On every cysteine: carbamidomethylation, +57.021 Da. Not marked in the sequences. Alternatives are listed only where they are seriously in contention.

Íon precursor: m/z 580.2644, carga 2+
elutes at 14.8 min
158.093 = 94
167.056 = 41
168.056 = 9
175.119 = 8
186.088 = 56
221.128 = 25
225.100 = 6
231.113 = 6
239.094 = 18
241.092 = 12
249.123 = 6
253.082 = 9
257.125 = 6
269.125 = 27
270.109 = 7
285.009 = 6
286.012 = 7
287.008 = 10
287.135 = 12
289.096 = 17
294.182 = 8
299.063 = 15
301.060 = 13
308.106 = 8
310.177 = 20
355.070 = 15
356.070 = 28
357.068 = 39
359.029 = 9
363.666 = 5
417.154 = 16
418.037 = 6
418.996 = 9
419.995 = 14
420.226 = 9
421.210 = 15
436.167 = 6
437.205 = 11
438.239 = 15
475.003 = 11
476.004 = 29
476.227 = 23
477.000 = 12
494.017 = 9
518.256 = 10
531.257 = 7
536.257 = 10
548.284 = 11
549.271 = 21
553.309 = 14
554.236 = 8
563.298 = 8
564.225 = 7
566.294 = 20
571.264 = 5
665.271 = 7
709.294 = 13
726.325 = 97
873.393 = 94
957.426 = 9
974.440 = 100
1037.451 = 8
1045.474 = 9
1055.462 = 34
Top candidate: NATFCQQYK 0.99
Formula: C50H74N14O16S
Calculated monoisotopic mass: 1158.5128 Da
Precursor mass error: +1.3 ppm
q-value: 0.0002
Neutral mass: 1158.514 Da
Stretches of unproven order: Y8-K9
Annotation: 158.093 [a2]; 186.088 [b2]; 221.128 [int(TF-28)]; 231.113 [int(TF-18)]; 249.123 [int(TF)]; 257.125 [int(QQ)]; 269.125 [b3-18]; 270.109 [b3-17]; 287.135 [b3]; 289.096 [int(CQ)]; 308.106 [int(FC)]; 310.177 [y2]; 363.666 [y5(2+)]; 417.154 [int(CQQ)]; 420.226 [y3-18]; 421.210 [y3-17]; 436.167 [int(FCQ)]; 437.205 [y6(2+)]; 438.239 [y3]; 548.284 [y4-18]; 549.271 [y4-17]; 564.225 [int(FCQQ)]; 566.294 [y4]; 571.264 [precursor-18(2+)]; 709.294 [y5-17]; 726.325 [y5]; 873.393 [y6]; 974.440 [y7]; 1045.474 [y8]

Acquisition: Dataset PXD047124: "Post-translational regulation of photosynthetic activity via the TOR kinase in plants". Biological source: Nicotiana benthamiana. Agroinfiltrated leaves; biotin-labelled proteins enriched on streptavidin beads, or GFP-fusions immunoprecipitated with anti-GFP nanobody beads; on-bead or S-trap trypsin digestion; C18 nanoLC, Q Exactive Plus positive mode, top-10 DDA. Sample conditions: material: leaf; treatment: biotin labelling; time: 2 h; extract: streptavidin enrichment of biotinylated proteins. Digested with trypsin. Spectra were acquired by HCD fragmentation.